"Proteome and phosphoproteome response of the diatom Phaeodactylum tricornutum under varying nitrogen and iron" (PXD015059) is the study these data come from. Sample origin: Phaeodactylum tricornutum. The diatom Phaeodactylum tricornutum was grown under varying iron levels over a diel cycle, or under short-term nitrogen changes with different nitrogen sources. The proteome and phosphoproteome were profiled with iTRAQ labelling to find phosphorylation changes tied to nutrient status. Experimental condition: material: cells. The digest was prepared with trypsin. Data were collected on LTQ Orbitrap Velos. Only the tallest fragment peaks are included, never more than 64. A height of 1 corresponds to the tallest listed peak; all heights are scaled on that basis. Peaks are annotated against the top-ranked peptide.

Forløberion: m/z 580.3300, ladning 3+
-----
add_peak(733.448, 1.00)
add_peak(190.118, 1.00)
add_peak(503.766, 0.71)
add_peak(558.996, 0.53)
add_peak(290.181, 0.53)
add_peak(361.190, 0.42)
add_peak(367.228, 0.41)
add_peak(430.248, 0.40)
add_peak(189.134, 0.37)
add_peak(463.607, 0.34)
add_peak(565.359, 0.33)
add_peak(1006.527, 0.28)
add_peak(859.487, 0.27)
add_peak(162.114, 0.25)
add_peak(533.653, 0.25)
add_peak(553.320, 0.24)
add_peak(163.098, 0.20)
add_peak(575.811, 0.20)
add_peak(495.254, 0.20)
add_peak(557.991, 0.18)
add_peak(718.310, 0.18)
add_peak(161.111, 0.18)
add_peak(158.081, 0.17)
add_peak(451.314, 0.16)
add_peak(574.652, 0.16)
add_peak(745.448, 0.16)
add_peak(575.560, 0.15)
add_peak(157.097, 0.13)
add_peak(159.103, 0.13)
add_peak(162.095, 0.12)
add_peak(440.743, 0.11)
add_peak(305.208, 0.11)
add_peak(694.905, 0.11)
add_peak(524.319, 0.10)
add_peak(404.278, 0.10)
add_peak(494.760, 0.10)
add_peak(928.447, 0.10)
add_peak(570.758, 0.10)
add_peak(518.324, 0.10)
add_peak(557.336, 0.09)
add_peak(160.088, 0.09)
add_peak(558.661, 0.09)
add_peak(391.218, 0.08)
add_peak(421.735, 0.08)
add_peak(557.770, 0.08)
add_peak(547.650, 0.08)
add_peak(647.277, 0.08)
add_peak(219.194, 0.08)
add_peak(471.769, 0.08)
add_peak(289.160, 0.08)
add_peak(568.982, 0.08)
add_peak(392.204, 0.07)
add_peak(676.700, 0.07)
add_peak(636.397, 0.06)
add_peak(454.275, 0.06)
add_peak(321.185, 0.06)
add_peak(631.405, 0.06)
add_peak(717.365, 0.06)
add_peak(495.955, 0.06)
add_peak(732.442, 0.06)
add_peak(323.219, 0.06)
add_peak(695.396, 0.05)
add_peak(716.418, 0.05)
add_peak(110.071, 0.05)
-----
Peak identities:
| m/z | ion |
|---|---|
| 733.45 | y4 |
| 559.00 | prec-CH4SO^3 |
| 367.23 | y4^2 |
| 565.36 | y2 |
| 1006.53 | b6 |
| 859.49 | b5 |
| 451.31 | y1 |
| 574.65 | prec-NH3^3 |
| 745.45 | b4 |
| 440.74 | y5^2 |
| 404.28 | b1 |
| 518.32 | b2 |
| 636.40 | y3 |
| 631.41 | b3 |
| 716.42 | y4-NH3 |
Candidate sequences:
1. (itraq8)-VNLNNM(ox)PANK(itraq8)	confident
PTMs: an iTRAQ 8-plex tag on the N-terminus, oxidation on M6 and an iTRAQ 8-plex tag on K10 | Molecular formula: C60[13C]14H127N21[15N]2O22S | Calculated mass: 1737.9657 Da | Precursor error: +1.4 ppm | Share of listed intensity explained: 31% | From protein: Ubiquitin-like domain-containing protein (PHATRDRAFT_50309, B7GDN2) | Species: Phaeodactylum tricornutum | Measured neutral mass: 1737.968 Da